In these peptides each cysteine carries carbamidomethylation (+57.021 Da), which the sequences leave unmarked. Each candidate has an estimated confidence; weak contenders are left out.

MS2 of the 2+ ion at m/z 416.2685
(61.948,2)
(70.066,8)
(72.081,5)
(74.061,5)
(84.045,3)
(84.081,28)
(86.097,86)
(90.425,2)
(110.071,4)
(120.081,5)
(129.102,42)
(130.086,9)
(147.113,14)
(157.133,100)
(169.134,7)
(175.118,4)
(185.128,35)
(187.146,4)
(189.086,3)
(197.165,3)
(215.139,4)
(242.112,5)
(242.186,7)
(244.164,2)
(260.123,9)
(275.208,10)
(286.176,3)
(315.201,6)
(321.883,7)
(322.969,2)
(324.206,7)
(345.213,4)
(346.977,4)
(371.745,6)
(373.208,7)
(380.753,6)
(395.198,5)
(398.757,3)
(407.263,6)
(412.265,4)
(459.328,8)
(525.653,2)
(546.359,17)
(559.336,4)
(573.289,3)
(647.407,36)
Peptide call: ALTSALKK
Confidence in the match: 99%
Modifications: none | Formula: C37H70N10O11 | Calculated monoisotopic mass: 830.5226 Da | Precursor error: -0.1 ppm | Bonds covered: 6 of 7 | Protein match: Dihydrolipoamide acetyltransferase component of pyruvate dehydrogenase complex (BATR1942_05070, A0ABM5LW19) | Residues the ladder does not order: A5-L6
Identified fragments:
- imm(T), 74.061
- imm(K-NH3), 84.081
- imm(L/I), 86.097
- y1-H2O, 129.102
- y1-NH3, 130.086
- y1, 147.113
- a2, 157.133
- b2, 185.128
- internal LT-CO, 187.146
- internal TS, 189.086
- internal LT, 215.139
- internal TSA-H2O, 242.112
- internal LK, 242.186
- internal TSA, 260.123
- y2, 275.208
- b3, 286.176
- y6-H2O++, 315.201
- y6++, 324.206
- a4, 345.213
- y7-H2O++, 371.745
- b4, 373.208
- y7++, 380.753
- parent-H2O++, 407.263
- y4, 459.328
- y5, 546.359
- y6, 647.407

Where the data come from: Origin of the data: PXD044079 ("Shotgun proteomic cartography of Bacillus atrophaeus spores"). Derived from Bacillus atrophaeus ATCC 9372. The sample was digested using trypsin. What were the spectra measured on? Q Exactive HF.